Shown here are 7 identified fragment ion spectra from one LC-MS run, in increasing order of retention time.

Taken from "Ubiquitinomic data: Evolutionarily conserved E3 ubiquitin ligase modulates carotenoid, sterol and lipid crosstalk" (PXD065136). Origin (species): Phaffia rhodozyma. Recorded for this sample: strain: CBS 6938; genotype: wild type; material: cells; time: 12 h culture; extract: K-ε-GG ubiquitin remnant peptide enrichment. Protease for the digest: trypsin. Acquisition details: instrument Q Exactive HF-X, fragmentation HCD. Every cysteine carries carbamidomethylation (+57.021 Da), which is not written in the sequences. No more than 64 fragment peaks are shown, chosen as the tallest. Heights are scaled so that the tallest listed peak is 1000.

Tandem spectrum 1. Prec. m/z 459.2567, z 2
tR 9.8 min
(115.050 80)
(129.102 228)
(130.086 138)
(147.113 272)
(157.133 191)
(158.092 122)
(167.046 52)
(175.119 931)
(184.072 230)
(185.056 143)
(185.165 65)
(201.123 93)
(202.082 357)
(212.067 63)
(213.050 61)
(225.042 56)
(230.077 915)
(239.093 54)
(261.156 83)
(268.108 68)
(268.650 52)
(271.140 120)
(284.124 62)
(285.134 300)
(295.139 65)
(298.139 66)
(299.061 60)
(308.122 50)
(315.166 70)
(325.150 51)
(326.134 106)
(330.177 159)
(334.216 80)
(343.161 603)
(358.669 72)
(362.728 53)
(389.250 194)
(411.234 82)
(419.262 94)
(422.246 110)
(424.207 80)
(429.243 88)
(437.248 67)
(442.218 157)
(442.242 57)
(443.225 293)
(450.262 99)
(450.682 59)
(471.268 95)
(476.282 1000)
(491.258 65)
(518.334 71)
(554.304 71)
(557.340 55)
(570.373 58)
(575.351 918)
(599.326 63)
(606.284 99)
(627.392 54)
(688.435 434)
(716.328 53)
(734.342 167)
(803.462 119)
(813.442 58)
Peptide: NDLVSK(+114.04)K
ID confidence: 0.99
Lower-ranked matches: none in contention
Intensity explained: 54%
Identified fragments:
(115.050 80) = unassigned
(129.102 228) = y1-18
(130.086 138) = y1-17
(147.113 272) = y1
(157.133 191) = unassigned
(158.092 122) = unassigned
(167.046 52) = unassigned
(175.119 931) = unassigned
(184.072 230) = unassigned
(185.056 143) = unassigned
(185.165 65) = unassigned
(201.123 93) = unassigned
(202.082 357) = a2
(212.067 63) = b2-18
(213.050 61) = b2-17
(225.042 56) = unassigned
(230.077 915) = b2
(239.093 54) = unassigned
(261.156 83) = unassigned
(268.108 68) = unassigned
(268.650 52) = unassigned
(271.140 120) = unassigned
(284.124 62) = unassigned
(285.134 300) = unassigned
(295.139 65) = unassigned
(298.139 66) = unassigned
(299.061 60) = unassigned
(308.122 50) = unassigned
(315.166 70) = a3
(325.150 51) = b3-18
(326.134 106) = b3-17
(330.177 159) = int(SK(+114.04))
(334.216 80) = unassigned
(343.161 603) = b3
(358.669 72) = unassigned
(362.728 53) = unassigned
(389.250 194) = y2
(411.234 82) = int(VSK(+114.04)-18)
(419.262 94) = unassigned
(422.246 110) = unassigned
(424.207 80) = unassigned
(429.243 88) = int(VSK(+114.04))
(437.248 67) = unassigned
(442.218 157) = unassigned
(442.242 57) = unassigned
(443.225 293) = unassigned
(450.262 99) = unassigned
(450.682 59) = unassigned
(471.268 95) = unassigned
(476.282 1000) = y3
(491.258 65) = unassigned
(518.334 71) = unassigned
(554.304 71) = unassigned
(557.340 55) = y4-18
(570.373 58) = unassigned
(575.351 918) = y4
(599.326 63) = unassigned
(606.284 99) = unassigned
(627.392 54) = unassigned
(688.435 434) = y5
(716.328 53) = unassigned
(734.342 167) = unassigned
(803.462 119) = y6
(813.442 58) = unassigned

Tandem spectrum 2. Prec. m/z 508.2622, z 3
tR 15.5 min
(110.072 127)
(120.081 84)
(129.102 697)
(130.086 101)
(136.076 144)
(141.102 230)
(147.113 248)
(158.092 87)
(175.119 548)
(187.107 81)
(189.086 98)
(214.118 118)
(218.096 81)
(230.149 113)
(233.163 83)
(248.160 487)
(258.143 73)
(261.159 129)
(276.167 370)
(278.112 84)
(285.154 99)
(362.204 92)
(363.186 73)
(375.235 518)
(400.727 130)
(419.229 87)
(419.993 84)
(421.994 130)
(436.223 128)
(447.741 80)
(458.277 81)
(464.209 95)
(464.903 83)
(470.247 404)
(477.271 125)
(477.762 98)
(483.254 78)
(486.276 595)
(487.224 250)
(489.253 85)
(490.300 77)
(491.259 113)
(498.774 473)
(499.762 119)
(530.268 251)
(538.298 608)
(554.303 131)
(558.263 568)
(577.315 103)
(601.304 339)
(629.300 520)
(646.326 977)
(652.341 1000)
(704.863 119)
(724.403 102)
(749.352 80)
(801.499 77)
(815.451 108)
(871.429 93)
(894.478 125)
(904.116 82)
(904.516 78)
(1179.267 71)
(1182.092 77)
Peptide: RGESGAAK(+114.04)NYVTR
ID confidence: 0.99
Lower-ranked matches: none in contention
Intensity explained: 49%
Identified fragments:
(110.072 127) = unassigned
(120.081 84) = unassigned
(129.102 697) = unassigned
(130.086 101) = unassigned
(136.076 144) = imm. Y
(141.102 230) = unassigned
(147.113 248) = unassigned
(158.092 87) = y1-17
(175.119 548) = y1
(187.107 81) = unassigned
(189.086 98) = unassigned
(214.118 118) = unassigned
(218.096 81) = unassigned
(230.149 113) = unassigned
(233.163 83) = unassigned
(248.160 487) = unassigned
(258.143 73) = unassigned
(261.159 129) = unassigned
(276.167 370) = y2
(278.112 84) = int(NY)
(285.154 99) = unassigned
(362.204 92) = unassigned
(363.186 73) = unassigned
(375.235 518) = y3
(400.727 130) = unassigned
(419.229 87) = unassigned
(419.993 84) = unassigned
(421.994 130) = unassigned
(436.223 128) = b8^2+
(447.741 80) = y6^2+
(458.277 81) = unassigned
(464.209 95) = unassigned
(464.903 83) = unassigned
(470.247 404) = unassigned
(477.271 125) = unassigned
(477.762 98) = unassigned
(483.254 78) = unassigned
(486.276 595) = unassigned
(487.224 250) = b5
(489.253 85) = unassigned
(490.300 77) = unassigned
(491.259 113) = unassigned
(498.774 473) = unassigned
(499.762 119) = unassigned
(530.268 251) = a6
(538.298 608) = y4
(554.303 131) = unassigned
(558.263 568) = b6
(577.315 103) = unassigned
(601.304 339) = a7
(629.300 520) = b7
(646.326 977) = y11-18^2+
(652.341 1000) = y5
(704.863 119) = unassigned
(724.403 102) = unassigned
(749.352 80) = unassigned
(801.499 77) = unassigned
(815.451 108) = unassigned
(871.429 93) = b8
(894.478 125) = y6
(904.116 82) = unassigned
(904.516 78) = unassigned
(1179.267 71) = unassigned
(1182.092 77) = unassigned

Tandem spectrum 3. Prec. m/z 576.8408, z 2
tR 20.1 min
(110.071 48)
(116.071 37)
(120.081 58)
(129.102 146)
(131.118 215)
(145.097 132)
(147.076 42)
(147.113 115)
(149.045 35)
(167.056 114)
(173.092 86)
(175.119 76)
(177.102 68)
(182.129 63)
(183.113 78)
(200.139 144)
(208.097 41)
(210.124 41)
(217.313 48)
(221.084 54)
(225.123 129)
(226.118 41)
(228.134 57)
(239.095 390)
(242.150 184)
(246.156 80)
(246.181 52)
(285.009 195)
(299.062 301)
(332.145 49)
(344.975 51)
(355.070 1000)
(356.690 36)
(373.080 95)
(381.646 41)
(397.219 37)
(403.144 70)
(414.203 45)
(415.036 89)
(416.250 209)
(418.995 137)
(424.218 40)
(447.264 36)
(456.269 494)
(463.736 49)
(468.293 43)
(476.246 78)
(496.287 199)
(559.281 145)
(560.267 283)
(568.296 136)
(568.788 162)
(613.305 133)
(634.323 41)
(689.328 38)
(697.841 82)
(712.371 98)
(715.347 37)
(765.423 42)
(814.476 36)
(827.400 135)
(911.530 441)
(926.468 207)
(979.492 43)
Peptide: LQPGK(+114.04)VPTAK
ID confidence: 0.90
Lower-ranked matches: none in contention
Intensity explained: 27%
Identified fragments:
(110.071 48) = unassigned
(116.071 37) = unassigned
(120.081 58) = unassigned
(129.102 146) = y1-18
(131.118 215) = unassigned
(145.097 132) = unassigned
(147.076 42) = unassigned
(147.113 115) = y1
(149.045 35) = unassigned
(167.056 114) = unassigned
(173.092 86) = unassigned
(175.119 76) = unassigned
(177.102 68) = unassigned
(182.129 63) = unassigned
(183.113 78) = unassigned
(200.139 144) = y2-18
(208.097 41) = unassigned
(210.124 41) = unassigned
(217.313 48) = unassigned
(221.084 54) = unassigned
(225.123 129) = b2-17
(226.118 41) = unassigned
(228.134 57) = unassigned
(239.095 390) = unassigned
(242.150 184) = b2
(246.156 80) = unassigned
(246.181 52) = unassigned
(285.009 195) = unassigned
(299.062 301) = unassigned
(332.145 49) = unassigned
(344.975 51) = unassigned
(355.070 1000) = unassigned
(356.690 36) = unassigned
(373.080 95) = unassigned
(381.646 41) = unassigned
(397.219 37) = int(PGK(+114.04))
(403.144 70) = unassigned
(414.203 45) = unassigned
(415.036 89) = unassigned
(416.250 209) = y4
(418.995 137) = unassigned
(424.218 40) = unassigned
(447.264 36) = y8-18^2+
(456.269 494) = y8^2+
(463.736 49) = unassigned
(468.293 43) = unassigned
(476.246 78) = unassigned
(496.287 199) = int(PGK(+114.04)V)
(559.281 145) = unassigned
(560.267 283) = unassigned
(568.296 136) = unassigned
(568.788 162) = unassigned
(613.305 133) = unassigned
(634.323 41) = unassigned
(689.328 38) = unassigned
(697.841 82) = unassigned
(712.371 98) = unassigned
(715.347 37) = unassigned
(765.423 42) = unassigned
(814.476 36) = y7
(827.400 135) = unassigned
(911.530 441) = y8
(926.468 207) = unassigned
(979.492 43) = unassigned
Looks chimeric with: QVVDVHTEAR, charge 2, m/z 577.30; its peaks: 175.119 (y1), 228.134 (b2), 246.156 (y2), 476.246 (y4), 613.305 (y5), 712.371 (y6), 827.400 (y7), 926.468 (y8)

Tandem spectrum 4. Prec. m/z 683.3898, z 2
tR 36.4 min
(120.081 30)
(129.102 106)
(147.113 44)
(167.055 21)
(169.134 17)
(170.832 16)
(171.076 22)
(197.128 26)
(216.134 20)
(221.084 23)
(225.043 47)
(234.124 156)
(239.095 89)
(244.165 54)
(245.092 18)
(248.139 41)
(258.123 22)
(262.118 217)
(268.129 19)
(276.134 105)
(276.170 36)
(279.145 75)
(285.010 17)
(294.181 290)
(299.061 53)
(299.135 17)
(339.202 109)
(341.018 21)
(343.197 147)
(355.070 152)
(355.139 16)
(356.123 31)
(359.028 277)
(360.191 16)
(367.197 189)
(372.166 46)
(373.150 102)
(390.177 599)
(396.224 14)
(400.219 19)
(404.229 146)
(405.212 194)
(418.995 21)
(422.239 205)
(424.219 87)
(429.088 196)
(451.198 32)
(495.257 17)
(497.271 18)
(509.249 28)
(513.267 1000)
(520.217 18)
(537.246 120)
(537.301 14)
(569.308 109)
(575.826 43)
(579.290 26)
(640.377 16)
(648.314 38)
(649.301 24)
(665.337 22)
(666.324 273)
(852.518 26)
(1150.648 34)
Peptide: SKPSNPSPTLLPK
ID confidence: 0.90
Lower-ranked matches: none in contention
Intensity explained: 6%
Identified fragments:
(120.081 30) = unassigned
(129.102 106) = y1-18
(147.113 44) = y1
(167.055 21) = unassigned
(169.134 17) = unassigned
(170.832 16) = unassigned
(171.076 22) = unassigned
(197.128 26) = unassigned
(216.134 20) = b2
(221.084 23) = unassigned
(225.043 47) = unassigned
(234.124 156) = unassigned
(239.095 89) = unassigned
(244.165 54) = y2
(245.092 18) = unassigned
(248.139 41) = unassigned
(258.123 22) = unassigned
(262.118 217) = unassigned
(268.129 19) = unassigned
(276.134 105) = unassigned
(276.170 36) = unassigned
(279.145 75) = unassigned
(285.010 17) = unassigned
(294.181 290) = unassigned
(299.061 53) = unassigned
(299.135 17) = unassigned
(339.202 109) = unassigned
(341.018 21) = unassigned
(343.197 147) = unassigned
(355.070 152) = unassigned
(355.139 16) = unassigned
(356.123 31) = unassigned
(359.028 277) = unassigned
(360.191 16) = unassigned
(367.197 189) = unassigned
(372.166 46) = unassigned
(373.150 102) = unassigned
(390.177 599) = unassigned
(396.224 14) = unassigned
(400.219 19) = b4
(404.229 146) = unassigned
(405.212 194) = unassigned
(418.995 21) = unassigned
(422.239 205) = unassigned
(424.219 87) = unassigned
(429.088 196) = unassigned
(451.198 32) = unassigned
(495.257 17) = unassigned
(497.271 18) = unassigned
(509.249 28) = unassigned
(513.267 1000) = unassigned
(520.217 18) = unassigned
(537.246 120) = unassigned
(537.301 14) = unassigned
(569.308 109) = unassigned
(575.826 43) = y11^2+
(579.290 26) = unassigned
(640.377 16) = unassigned
(648.314 38) = unassigned
(649.301 24) = unassigned
(665.337 22) = unassigned
(666.324 273) = unassigned
(852.518 26) = y8
(1150.648 34) = y11

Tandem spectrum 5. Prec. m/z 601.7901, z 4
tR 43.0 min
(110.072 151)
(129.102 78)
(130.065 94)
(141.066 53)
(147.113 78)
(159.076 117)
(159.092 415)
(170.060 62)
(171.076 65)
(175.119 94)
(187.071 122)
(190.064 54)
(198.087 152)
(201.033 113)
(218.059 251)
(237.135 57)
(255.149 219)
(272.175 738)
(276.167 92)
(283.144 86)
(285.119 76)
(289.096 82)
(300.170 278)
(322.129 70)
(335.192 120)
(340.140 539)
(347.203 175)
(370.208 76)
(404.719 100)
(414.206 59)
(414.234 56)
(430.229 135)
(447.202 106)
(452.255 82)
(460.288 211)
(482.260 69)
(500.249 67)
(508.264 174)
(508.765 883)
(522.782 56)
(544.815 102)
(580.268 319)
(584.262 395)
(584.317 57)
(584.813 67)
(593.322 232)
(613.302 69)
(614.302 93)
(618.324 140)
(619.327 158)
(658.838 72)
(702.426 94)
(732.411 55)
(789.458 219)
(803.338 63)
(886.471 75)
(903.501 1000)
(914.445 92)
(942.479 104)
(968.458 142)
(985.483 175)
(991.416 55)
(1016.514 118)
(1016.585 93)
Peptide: HVDTIHSK(+114.04)QGVPSTGFYCEK
ID confidence: 0.90
Lower-ranked matches: none in contention
Intensity explained: 5%
Identified fragments:
(110.072 151) = imm. H
(129.102 78) = y1-18
(130.065 94) = unassigned
(141.066 53) = unassigned
(147.113 78) = y1
(159.076 117) = unassigned
(159.092 415) = unassigned
(170.060 62) = unassigned
(171.076 65) = unassigned
(175.119 94) = unassigned
(187.071 122) = unassigned
(190.064 54) = unassigned
(198.087 152) = unassigned
(201.033 113) = unassigned
(218.059 251) = unassigned
(237.135 57) = b2
(255.149 219) = unassigned
(272.175 738) = unassigned
(276.167 92) = unassigned
(283.144 86) = unassigned
(285.119 76) = unassigned
(289.096 82) = unassigned
(300.170 278) = unassigned
(322.129 70) = unassigned
(335.192 120) = unassigned
(340.140 539) = unassigned
(347.203 175) = unassigned
(370.208 76) = unassigned
(404.719 100) = unassigned
(414.206 59) = unassigned
(414.234 56) = unassigned
(430.229 135) = unassigned
(447.202 106) = unassigned
(452.255 82) = unassigned
(460.288 211) = unassigned
(482.260 69) = unassigned
(500.249 67) = unassigned
(508.264 174) = unassigned
(508.765 883) = unassigned
(522.782 56) = unassigned
(544.815 102) = unassigned
(580.268 319) = unassigned
(584.262 395) = unassigned
(584.317 57) = unassigned
(584.813 67) = unassigned
(593.322 232) = unassigned
(613.302 69) = unassigned
(614.302 93) = unassigned
(618.324 140) = unassigned
(619.327 158) = unassigned
(658.838 72) = b11^2+
(702.426 94) = unassigned
(732.411 55) = unassigned
(789.458 219) = unassigned
(803.338 63) = y6
(886.471 75) = unassigned
(903.501 1000) = unassigned
(914.445 92) = unassigned
(942.479 104) = unassigned
(968.458 142) = unassigned
(985.483 175) = unassigned
(991.416 55) = y8
(1016.514 118) = unassigned
(1016.585 93) = unassigned

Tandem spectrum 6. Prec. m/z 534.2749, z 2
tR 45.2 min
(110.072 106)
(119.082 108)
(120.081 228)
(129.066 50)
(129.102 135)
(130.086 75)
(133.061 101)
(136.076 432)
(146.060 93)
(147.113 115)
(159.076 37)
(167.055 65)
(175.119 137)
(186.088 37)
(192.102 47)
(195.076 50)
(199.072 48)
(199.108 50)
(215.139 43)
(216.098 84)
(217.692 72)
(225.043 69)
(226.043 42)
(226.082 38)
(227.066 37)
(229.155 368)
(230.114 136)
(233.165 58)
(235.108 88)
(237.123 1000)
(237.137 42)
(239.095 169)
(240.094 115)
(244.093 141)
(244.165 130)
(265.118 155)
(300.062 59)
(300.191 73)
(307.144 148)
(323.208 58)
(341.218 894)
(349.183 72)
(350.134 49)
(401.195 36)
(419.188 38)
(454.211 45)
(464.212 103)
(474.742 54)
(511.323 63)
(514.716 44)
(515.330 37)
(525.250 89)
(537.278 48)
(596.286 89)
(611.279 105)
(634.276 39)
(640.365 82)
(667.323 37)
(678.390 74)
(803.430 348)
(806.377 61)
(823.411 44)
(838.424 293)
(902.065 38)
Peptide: TYYEGLPPK
ID confidence: 0.99
Lower-ranked matches: none in contention
Intensity explained: 47%
Identified fragments:
(110.072 106) = unassigned
(119.082 108) = unassigned
(120.081 228) = unassigned
(129.066 50) = unassigned
(129.102 135) = y1-18
(130.086 75) = y1-17
(133.061 101) = unassigned
(136.076 432) = imm. Y
(146.060 93) = unassigned
(147.113 115) = y1
(159.076 37) = unassigned
(167.055 65) = unassigned
(175.119 137) = unassigned
(186.088 37) = unassigned
(192.102 47) = unassigned
(195.076 50) = unassigned
(199.072 48) = unassigned
(199.108 50) = unassigned
(215.139 43) = unassigned
(216.098 84) = unassigned
(217.692 72) = unassigned
(225.043 69) = unassigned
(226.043 42) = unassigned
(226.082 38) = unassigned
(227.066 37) = unassigned
(229.155 368) = unassigned
(230.114 136) = unassigned
(233.165 58) = unassigned
(235.108 88) = unassigned
(237.123 1000) = a2
(237.137 42) = unassigned
(239.095 169) = unassigned
(240.094 115) = unassigned
(244.093 141) = unassigned
(244.165 130) = y2
(265.118 155) = b2
(300.062 59) = unassigned
(300.191 73) = unassigned
(307.144 148) = unassigned
(323.208 58) = y3-18
(341.218 894) = y3
(349.183 72) = unassigned
(350.134 49) = int(YEG)
(401.195 36) = unassigned
(419.188 38) = unassigned
(454.211 45) = unassigned
(464.212 103) = unassigned
(474.742 54) = y8-18^2+
(511.323 63) = y5
(514.716 44) = unassigned
(515.330 37) = unassigned
(525.250 89) = unassigned
(537.278 48) = unassigned
(596.286 89) = unassigned
(611.279 105) = unassigned
(634.276 39) = unassigned
(640.365 82) = y6
(667.323 37) = unassigned
(678.390 74) = unassigned
(803.430 348) = y7
(806.377 61) = b7-18
(823.411 44) = unassigned
(838.424 293) = unassigned
(902.065 38) = unassigned

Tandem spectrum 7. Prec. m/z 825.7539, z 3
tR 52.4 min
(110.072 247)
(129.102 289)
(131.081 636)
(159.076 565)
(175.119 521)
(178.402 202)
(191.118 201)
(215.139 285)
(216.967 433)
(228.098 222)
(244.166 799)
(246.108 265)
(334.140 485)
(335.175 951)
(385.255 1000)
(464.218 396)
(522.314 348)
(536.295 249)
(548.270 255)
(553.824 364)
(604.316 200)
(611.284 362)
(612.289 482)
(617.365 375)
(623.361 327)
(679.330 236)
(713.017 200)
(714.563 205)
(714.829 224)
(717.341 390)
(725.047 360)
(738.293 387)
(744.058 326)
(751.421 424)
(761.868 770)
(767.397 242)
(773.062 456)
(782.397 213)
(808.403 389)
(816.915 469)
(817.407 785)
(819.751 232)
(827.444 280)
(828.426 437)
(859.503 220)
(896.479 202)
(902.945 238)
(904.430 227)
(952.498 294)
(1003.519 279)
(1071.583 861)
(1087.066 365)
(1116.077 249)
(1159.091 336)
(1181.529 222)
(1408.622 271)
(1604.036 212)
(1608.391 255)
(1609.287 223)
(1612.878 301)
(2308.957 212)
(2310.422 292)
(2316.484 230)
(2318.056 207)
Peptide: SASGPATNHFGIGGDIK(+114.04)QTHPLR
ID confidence: 0.90
Lower-ranked matches: none in contention
Intensity explained: 30%
Identified fragments:
(110.072 247) = imm. H
(129.102 289) = unassigned
(131.081 636) = a2
(159.076 565) = b2
(175.119 521) = y1
(178.402 202) = unassigned
(191.118 201) = unassigned
(215.139 285) = unassigned
(216.967 433) = unassigned
(228.098 222) = b3-18
(244.166 799) = unassigned
(246.108 265) = b3
(334.140 485) = unassigned
(335.175 951) = unassigned
(385.255 1000) = y3
(464.218 396) = unassigned
(522.314 348) = y4
(536.295 249) = unassigned
(548.270 255) = unassigned
(553.824 364) = y8^2+
(604.316 200) = unassigned
(611.284 362) = unassigned
(612.289 482) = unassigned
(617.365 375) = unassigned
(623.361 327) = y5
(679.330 236) = unassigned
(713.017 200) = unassigned
(714.563 205) = unassigned
(714.829 224) = unassigned
(717.341 390) = unassigned
(725.047 360) = unassigned
(738.293 387) = unassigned
(744.058 326) = y20^3+
(751.421 424) = y6
(761.868 770) = unassigned
(767.397 242) = unassigned
(773.062 456) = y21^3+
(782.397 213) = unassigned
(808.403 389) = unassigned
(816.915 469) = unassigned
(817.407 785) = unassigned
(819.751 232) = precursor-18^3+
(827.444 280) = unassigned
(828.426 437) = unassigned
(859.503 220) = unassigned
(896.479 202) = unassigned
(902.945 238) = unassigned
(904.430 227) = unassigned
(952.498 294) = y16^2+
(1003.519 279) = unassigned
(1071.583 861) = unassigned
(1087.066 365) = y19^2+
(1116.077 249) = unassigned
(1159.091 336) = y21^2+
(1181.529 222) = unassigned
(1408.622 271) = unassigned
(1604.036 212) = unassigned
(1608.391 255) = unassigned
(1609.287 223) = unassigned
(1612.878 301) = unassigned
(2308.957 212) = unassigned
(2310.422 292) = unassigned
(2316.484 230) = unassigned
(2318.056 207) = unassigned